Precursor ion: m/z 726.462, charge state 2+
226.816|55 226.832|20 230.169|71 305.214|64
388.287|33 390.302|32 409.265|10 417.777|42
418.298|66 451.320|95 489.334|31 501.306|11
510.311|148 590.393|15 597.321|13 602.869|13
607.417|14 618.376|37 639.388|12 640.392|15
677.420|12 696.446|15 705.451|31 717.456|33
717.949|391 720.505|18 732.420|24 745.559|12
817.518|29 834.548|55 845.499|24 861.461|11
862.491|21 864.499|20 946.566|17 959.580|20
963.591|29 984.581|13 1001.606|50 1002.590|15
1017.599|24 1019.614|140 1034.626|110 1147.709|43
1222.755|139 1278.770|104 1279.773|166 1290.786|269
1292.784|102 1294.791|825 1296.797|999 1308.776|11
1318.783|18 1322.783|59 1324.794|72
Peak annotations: {"y1": 451.32, "y2": 607.42, "y3": 720.51, "y4": 834.55, "y4^2": 417.78, "y5": 963.59, "y6": 1034.63, "b1": 418.30, "b2": 489.33, "b3": 618.38, "b4": 732.42, "b5": 845.50, "b6": 1001.61, "b6^2": 501.31, "y4-NH3": 817.52, "y4-NH3^2": 409.27, "y5-NH3": 946.57, "y6-NH3": 1017.60, "b6-NH3": 984.58, "a1": 390.30, "prec-H2O^2": 717.46, "prec-NH3^2": 717.95, "whole tag": 305.21}
First choice: [TMTpro]-LAENLRK[TMTpro] (confident)
Molecular formula: C52[13C]14H116N14[15N]4O17
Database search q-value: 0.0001

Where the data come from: The protein sample was treated with trypsin for digestion. Instrument used: Orbitrap Fusion Lumos.